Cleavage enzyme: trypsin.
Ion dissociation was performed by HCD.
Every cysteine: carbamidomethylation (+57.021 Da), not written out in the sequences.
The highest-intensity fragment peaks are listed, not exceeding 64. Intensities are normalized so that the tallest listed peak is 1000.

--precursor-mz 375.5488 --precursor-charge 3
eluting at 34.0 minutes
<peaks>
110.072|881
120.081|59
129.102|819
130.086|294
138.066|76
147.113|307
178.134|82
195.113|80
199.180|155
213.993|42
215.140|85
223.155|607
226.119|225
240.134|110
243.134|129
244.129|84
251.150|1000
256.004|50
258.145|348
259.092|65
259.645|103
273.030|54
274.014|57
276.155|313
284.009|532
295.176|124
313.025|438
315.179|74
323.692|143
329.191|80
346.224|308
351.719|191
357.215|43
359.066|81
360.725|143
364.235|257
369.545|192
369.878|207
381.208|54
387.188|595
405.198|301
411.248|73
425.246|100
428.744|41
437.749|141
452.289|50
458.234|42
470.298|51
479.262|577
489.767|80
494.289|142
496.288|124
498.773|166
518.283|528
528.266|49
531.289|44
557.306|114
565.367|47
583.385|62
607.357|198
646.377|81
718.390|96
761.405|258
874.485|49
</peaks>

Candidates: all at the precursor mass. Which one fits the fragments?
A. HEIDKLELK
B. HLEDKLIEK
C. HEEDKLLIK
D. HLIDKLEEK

D (HLIDKLEEK).

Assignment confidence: confident, 99%
Annotated peaks: 147.113 [y1], 276.155 [y2], 405.198 [y3], 518.283 [y4], 259.645 [y4^2+], 646.377 [y5], 323.692 [y5^2+], 761.405 [y6], 381.208 [y6^2+], 874.485 [y7], 437.749 [y7^2+], 494.289 [y8^2+], 251.150 [b2], 364.235 [b3], 479.262 [b4], 240.134 [b4^2+], 607.357 [b5], 360.725 [b6^2+], 425.246 [b7^2+], 489.767 [b8^2+], 129.102 [y1-H2O], 130.086 [y1-NH3], 258.145 [y2-H2O], 387.188 [y3-H2O], 315.179 [y5-NH3^2+], 428.744 [y7-H2O^2+], 346.224 [b3-H2O], 295.176 [b5-H2O^2+], 351.719 [b6-H2O^2+], 223.155 [a2], 369.545 [p-H2O^3+], 369.878 [p-NH3^3+], 215.140 [LE-CO internal], 243.134 [LE internal], 244.129 [DK internal], 259.092 [EE internal], 357.215 [IDK internal], 470.298 [LIDK internal], 110.072 [immonium H]